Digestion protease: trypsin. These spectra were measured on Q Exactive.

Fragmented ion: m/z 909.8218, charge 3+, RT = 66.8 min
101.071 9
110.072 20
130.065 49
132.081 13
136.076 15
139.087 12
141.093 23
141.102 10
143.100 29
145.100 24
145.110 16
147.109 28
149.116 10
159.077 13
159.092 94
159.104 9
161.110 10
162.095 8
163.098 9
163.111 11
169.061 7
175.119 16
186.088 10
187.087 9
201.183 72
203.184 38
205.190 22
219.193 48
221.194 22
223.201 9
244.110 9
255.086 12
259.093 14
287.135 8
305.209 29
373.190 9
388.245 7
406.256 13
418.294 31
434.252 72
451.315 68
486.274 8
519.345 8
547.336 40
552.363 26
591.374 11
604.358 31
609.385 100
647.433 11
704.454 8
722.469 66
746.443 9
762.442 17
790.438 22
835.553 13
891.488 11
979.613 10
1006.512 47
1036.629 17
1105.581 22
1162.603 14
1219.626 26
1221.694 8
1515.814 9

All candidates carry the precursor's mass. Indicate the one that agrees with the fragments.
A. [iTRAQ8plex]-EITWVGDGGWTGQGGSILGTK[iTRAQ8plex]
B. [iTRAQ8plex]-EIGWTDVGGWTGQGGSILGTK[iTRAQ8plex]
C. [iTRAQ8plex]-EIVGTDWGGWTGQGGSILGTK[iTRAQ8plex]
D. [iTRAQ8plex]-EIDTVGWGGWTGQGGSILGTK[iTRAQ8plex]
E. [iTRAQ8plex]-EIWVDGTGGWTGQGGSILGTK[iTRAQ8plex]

Choice B ([iTRAQ8plex]-EIGWTDVGGWTGQGGSILGTK[iTRAQ8plex]). Matched b and y ions: 13 for A, 17 for B, 13 for C, 13 for D and 13 for E.

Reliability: 99%
Assigned peaks:
mz,ion
101.071,Q immonium
159.077,int(TG)
159.092,W immonium
186.088,int(GQ)
287.135,int(TGQ)
305.209,cleaved tag
406.256,a1
434.252,b1
451.315,y1
519.345,a2
547.336,b2
552.363,y2
591.374,y3-H2O
604.358,b3
609.385,y3
704.454,y4-H2O
722.469,y4
762.442,a4
790.438,b4
835.553,y5
891.488,b5
979.613,y7
1006.512,b6
1036.629,y8
1105.581,b7
1162.603,b8
1219.626,b9
1221.694,y10